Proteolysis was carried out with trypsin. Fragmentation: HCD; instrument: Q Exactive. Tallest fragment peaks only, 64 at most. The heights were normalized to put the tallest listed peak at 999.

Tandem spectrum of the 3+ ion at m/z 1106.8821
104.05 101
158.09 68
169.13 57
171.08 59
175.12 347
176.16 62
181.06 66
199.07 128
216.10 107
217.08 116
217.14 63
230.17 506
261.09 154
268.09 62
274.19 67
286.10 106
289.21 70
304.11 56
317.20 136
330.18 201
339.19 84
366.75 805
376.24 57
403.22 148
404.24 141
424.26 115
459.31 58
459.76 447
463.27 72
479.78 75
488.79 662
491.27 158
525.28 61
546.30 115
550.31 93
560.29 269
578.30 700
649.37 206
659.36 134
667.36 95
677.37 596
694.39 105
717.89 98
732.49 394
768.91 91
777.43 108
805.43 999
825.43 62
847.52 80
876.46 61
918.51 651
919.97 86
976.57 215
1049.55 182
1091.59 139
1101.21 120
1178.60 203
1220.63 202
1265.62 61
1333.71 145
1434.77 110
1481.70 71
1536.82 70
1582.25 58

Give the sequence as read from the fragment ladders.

The precursor at m/z 1106.8821, charge 3+, has a neutral mass of 3317.624 Da.

y ions in order from the C-terminus, measured from water plus a proton (19.018):
y1 175.12: +156.10 = R
y2 274.19: +99.07 = V
y4 732.49: +458.30 = a gap (could be K(+229.16) + T, in either order)
y5 847.52: +115.03 = D
y6 976.57: +129.05 = E
y7 1091.59: +115.02 = D
y8 1220.63: +129.04 = E
y9 1333.71: +113.08 = L/I
y10 1434.77: +101.06 = T
From the last y ion up to MH+: 1883.86 = an unassigned stretch

b series, read from the N-terminus, beginning at a proton (1.007):
b1 317.20: +316.19 = S with the terminal +229.16
b2 404.24: +87.04 = S
b3 491.27: +87.03 = S
b4 578.30: +87.03 = S
b5 677.37: +99.07 = V
b6 805.43: +128.06 = Q
b7 918.51: +113.08 = L/I
b8 1049.55: +131.04 = M
b9 1178.60: +129.05 = E
b10 1265.62: +87.02 = S
b12 1481.70: +216.08 = a gap (could be D + T, or E + S, in either order)

The complement of y 1434.77 lies 403.17 from b 1481.70: an unassigned stretch

That gives [+229.1629]-SSSSVQLMES{216.08}{403.17}TLEDED{458.30}VR; these steps do not settle the rest. Read L as L or I.

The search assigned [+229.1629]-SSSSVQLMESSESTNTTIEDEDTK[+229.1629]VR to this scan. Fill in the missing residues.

SE accounts for the 216.08 gap (calc. 216.075).
STNT accounts for the 403.17 gap (calc. 403.170).
TK[+229.1629] accounts for the 458.30 gap (calc. 458.306).
Calculated mass 3317.619 Da; observed 3317.624 Da.

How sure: near certain, 99%
What each peak is:
104.05 immonium M
158.09 y1-NH3+
175.12 y1+
199.07 int. ES-H2O
216.10 int. TN
217.08 int. ES
230.17 tag ion
261.09 int. ME
274.19 y2+
286.10 int. ESS-H2O
289.21 a1+
304.11 int. ESS
317.20 b1+
366.75 y4++
376.24 a2+
404.24 b2+
424.26 y5++
459.31 int. TK[+229.1629]
463.27 a3+
479.78 y6-H2O++
488.79 y6++
491.27 b3+
546.30 y7++
550.31 a4+
560.29 b4-H2O+
578.30 b4+
649.37 a5+
659.36 b5-H2O+
667.36 y9++
677.37 b5+
717.89 y10++
732.49 y4+
777.43 a6+
805.43 b6+
825.43 y12++
847.52 y5+
918.51 b7+
976.57 y6+
1049.55 b8+
1091.59 y7+
1101.21 precursor-NH3+++
1178.60 b9+
1220.63 y8+
1265.62 b10+
1333.71 y9+
1434.77 y10+
1481.70 b12+